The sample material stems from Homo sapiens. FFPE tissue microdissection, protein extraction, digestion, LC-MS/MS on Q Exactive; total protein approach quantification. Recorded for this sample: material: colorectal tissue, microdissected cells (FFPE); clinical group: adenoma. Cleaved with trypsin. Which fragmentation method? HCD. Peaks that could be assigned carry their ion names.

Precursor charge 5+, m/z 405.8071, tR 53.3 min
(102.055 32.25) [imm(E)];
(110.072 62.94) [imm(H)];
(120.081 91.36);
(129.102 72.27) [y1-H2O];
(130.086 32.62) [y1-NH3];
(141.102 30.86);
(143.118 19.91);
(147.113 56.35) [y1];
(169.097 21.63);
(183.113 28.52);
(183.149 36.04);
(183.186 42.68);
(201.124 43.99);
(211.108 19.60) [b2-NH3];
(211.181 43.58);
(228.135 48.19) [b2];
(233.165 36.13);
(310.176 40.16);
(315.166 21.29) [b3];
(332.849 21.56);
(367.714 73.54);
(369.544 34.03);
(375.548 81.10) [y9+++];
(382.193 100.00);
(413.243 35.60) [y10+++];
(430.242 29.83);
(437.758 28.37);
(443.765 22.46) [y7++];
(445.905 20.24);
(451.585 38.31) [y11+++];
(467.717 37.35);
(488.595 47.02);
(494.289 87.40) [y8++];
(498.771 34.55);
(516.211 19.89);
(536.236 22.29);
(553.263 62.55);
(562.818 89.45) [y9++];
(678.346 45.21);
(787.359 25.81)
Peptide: LNSNDEDIHTANERRLK, 0.99
Mods: none | Elemental formula: C82H137N29O31 | Calculated mass: 2024.0035 Da | Error: -2.2 ppm | Matched intensity: 40% | Backbone bonds with an ion: 8 of 16 | Neutral mass: 2023.999 Da | Order not shown by the fragments: L1-N2, N4-E6, A11-L16